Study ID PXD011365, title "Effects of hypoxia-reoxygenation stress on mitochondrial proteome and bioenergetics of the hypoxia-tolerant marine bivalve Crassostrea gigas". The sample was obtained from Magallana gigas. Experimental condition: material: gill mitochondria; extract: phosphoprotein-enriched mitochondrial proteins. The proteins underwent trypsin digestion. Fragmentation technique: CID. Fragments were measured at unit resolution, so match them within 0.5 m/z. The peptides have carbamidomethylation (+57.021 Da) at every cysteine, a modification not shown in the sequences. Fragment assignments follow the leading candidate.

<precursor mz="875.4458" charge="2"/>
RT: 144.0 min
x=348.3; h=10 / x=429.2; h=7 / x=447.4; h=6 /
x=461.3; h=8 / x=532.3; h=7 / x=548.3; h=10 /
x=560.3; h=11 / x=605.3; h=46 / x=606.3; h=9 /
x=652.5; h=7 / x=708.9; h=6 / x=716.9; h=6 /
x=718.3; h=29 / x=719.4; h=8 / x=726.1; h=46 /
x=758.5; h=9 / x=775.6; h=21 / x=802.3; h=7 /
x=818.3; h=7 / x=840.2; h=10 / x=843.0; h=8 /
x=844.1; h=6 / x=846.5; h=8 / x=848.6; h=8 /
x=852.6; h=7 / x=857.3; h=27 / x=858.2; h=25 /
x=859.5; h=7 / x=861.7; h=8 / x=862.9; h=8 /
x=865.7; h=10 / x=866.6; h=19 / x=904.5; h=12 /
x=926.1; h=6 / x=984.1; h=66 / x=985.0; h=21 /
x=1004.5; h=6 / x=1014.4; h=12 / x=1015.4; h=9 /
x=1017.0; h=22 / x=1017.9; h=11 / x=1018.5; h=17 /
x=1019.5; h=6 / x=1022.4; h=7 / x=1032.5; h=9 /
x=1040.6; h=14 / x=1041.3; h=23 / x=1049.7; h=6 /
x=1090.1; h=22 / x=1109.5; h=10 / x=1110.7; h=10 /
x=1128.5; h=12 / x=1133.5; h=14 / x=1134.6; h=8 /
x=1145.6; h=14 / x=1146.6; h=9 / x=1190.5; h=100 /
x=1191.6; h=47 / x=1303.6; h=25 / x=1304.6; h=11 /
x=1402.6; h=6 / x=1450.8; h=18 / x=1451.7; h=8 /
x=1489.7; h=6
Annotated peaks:
1190.5 y12
1191.6 y12 isotope
726.1 y14(2+)
605.3 y7
718.3 y8
1303.6 y13
775.6 y15(2+)
866.6 precursor-18(2+)
1450.8 y14
1018.5 y10
1133.5 y11
1145.6 b10
1014.4 b9-18
904.5 y9
1128.5 b10-17
1304.6 y13 isotope
560.3 b5
548.3 y6
348.3 y4
1032.5 b9
1146.6 b10 isotope
606.3 y7 isotope
719.4 y8 isotope
1451.7 y14 isotope
1134.6 y11 isotope
461.3 y5
846.5 b8
429.2 b4-18
532.3 a5
652.5 y13(2+)
818.3 a8
1402.6 b13
1489.7 b14
716.9 y14-18(2+)
447.4 b4
1019.5 y10 isotope
1004.5 a9
Call: EAVFLGDNWLGSLSGGK [confident, 99%]
Calculated monoisotopic mass: 1748.8733 Da; Mass error: +2.1 ppm; Matched intensity: 62%; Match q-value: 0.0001; Neutral mass: 1748.877 Da; Residues the ladder does not order: E1-A2, G15-K17